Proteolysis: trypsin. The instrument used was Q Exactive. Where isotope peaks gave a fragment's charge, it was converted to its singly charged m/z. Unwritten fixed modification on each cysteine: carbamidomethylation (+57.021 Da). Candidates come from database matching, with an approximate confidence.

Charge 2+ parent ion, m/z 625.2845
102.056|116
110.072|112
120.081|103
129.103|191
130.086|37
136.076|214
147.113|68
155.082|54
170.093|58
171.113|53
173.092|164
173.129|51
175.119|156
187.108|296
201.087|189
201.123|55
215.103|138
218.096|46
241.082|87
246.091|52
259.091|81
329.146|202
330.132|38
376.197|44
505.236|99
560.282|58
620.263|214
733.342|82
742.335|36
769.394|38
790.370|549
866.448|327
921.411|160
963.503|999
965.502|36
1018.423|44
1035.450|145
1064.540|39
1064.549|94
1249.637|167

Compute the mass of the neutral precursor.
From (m/z − 1.00728) × 2 we get 1248.554 Da.

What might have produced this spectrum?
1. DVNMGIDENSR - 90%

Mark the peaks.
102.056 is Imm-E, 175.119 is y1, 187.108 is a2, 215.103 is b2, 329.146 is b3, 376.197 is y3, 505.236 is y4, 620.263 is y5, 733.342 is y6, 790.370 is y7, 921.411 is y8, 1018.423 is y9-17, 1035.450 is y9

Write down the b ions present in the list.
b2 and b3.

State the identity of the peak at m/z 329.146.
m/z 329.146 is b3: the first 3 residues (DVN), charge 1+.